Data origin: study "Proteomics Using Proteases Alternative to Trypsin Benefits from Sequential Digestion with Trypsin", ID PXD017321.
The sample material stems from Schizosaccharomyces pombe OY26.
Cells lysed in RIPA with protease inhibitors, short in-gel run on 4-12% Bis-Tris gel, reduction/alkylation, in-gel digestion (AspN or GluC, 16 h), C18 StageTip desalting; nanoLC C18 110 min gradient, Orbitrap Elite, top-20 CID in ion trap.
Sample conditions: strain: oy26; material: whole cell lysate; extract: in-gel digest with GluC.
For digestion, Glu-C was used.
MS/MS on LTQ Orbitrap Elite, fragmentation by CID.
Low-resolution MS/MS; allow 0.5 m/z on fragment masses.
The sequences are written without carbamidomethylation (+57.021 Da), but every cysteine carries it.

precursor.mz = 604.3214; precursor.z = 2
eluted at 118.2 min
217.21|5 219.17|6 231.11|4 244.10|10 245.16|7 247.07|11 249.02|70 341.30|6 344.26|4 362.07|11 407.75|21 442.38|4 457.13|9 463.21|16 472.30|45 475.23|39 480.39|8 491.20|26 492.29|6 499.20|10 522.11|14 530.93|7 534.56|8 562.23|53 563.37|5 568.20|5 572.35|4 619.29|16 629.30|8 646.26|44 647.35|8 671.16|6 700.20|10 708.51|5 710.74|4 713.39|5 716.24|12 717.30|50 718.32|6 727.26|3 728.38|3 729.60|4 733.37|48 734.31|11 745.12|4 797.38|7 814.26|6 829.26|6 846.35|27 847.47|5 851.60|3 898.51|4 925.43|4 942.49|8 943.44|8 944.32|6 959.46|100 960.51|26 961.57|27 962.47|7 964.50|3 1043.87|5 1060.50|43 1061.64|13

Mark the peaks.
249.02 is y2 +TE; 362.07 is y3 +I; 475.23 is y4 +L; 646.26 is y6 +GN; 717.30 is y7 +A; 961.57 is y9 +PF; 1060.50 is y10 +V; 247.07 is b2 +FV; 491.20 is b4 +PF; 562.23 is b5 +A; 619.29 is b6 +G; 733.37 is b7 +N; 846.35 is b8 +L; 959.46 is b9 +I; 231.11 is y2-18; 457.13 is y4-18; 629.30 is y6-17; 700.20 is y7-17; 716.24 is b7-17; 829.26 is b8-17; 942.49 is b9-17; 219.17 is a2; 463.21 is a4; 492.29 is b4 isotope; 563.37 is b5 isotope; 647.35 is y6 isotope; 718.32 is y7 isotope; 734.31 is b7 isotope; 847.47 is b8 isotope; 960.51 is b9 isotope; 962.47 is y9 isotope; 1061.64 is y10 isotope

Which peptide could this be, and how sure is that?
1. FVPFAGNLITE, confident

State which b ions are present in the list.
b2, b4, b5, b6, b7, b8 and b9.

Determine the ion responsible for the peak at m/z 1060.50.
Assignment for m/z 1060.50: y10, i.e. the last 10 residues (VPFAGNLITE), charge 1+.

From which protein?
Acid phosphatase (pho1, P08091), residues 369 to 379 (shared; other genes: 2).